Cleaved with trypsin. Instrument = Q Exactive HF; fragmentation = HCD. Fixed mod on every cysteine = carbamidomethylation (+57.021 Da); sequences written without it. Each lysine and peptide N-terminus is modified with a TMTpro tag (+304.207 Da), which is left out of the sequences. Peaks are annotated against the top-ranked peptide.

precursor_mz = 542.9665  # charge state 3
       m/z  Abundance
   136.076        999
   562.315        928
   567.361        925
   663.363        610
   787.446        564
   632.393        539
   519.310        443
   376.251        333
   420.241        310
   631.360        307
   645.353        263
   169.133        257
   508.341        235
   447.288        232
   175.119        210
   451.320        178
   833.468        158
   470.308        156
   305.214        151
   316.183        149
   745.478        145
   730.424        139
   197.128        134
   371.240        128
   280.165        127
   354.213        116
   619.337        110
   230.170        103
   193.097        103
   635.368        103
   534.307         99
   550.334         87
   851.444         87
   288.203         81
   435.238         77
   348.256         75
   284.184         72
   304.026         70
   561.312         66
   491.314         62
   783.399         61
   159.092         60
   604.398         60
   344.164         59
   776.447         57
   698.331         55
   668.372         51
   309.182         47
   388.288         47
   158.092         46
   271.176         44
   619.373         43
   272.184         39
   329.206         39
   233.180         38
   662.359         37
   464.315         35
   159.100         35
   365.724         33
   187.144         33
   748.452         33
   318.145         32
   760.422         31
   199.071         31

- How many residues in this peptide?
  Residues: 12.

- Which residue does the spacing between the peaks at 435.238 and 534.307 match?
  Gap of 99.069 observed, consistent with residue mass 99.068 for valine (V).

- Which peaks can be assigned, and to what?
  175.12 -> y1; 288.20 -> y2; 435.24 -> y3; 534.31 -> y4; 631.36 -> y5; 316.18 -> y5^2; 851.44 -> y7; 376.25 -> b1; 447.29 -> b2; 562.32 -> b3; 663.36 -> b4; 776.45 -> b5; 833.47 -> b6; 158.09 -> y1-NH3; 271.18 -> y2-NH3; 371.24 -> y3-CH4SO; 470.31 -> y4-CH4SO; 567.36 -> y5-CH4SO; 284.18 -> y5-CH4SO^2; 730.42 -> y6-CH4SO; 787.45 -> y7-CH4SO; 645.35 -> b4-H2O; 348.26 -> a1; 635.37 -> a4; 748.45 -> a5; 169.13 -> internal PV-CO; 197.13 -> internal PV; 318.15 -> internal GYP; 344.16 -> internal PVM(ox); 136.08 -> Imm-Y; 305.21 -> tag ion

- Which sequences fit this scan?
  AADTIGYPVM(ox)IR
Posterior probability: 0.99
Competing matches: -
Probable co-eluting peptide: DVIIVDCGK (3+), giving 451.32 -> y1; 508.34 -> y2; 519.31 -> b2; 632.39 -> b3; 668.37 -> y3; 745.48 -> b4; 783.40 -> y4